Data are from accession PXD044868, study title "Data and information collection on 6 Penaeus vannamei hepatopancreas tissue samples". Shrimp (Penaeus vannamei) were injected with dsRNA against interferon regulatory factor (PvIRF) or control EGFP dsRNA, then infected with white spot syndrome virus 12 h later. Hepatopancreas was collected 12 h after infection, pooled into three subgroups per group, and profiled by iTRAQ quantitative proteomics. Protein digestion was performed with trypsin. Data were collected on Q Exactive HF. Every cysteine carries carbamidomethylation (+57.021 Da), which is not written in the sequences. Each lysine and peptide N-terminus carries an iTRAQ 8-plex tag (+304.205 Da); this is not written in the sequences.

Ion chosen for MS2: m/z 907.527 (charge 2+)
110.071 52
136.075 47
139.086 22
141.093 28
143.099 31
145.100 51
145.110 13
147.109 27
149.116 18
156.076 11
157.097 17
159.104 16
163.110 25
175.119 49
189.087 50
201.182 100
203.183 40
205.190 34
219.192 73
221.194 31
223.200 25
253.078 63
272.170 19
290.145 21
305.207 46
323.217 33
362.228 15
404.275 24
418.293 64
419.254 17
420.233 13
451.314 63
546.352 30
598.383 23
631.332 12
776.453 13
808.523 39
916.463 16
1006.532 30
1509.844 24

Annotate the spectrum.
451.314 -> y1 +K, 598.383 -> y2 +F, 808.523 -> y4 +PI, 418.293 -> b1 +L, 546.352 -> b2 +Q, 776.453 -> b4 +TE, 1006.532 -> b6 +TE

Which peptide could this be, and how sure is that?
LQTETEPIFK [confident]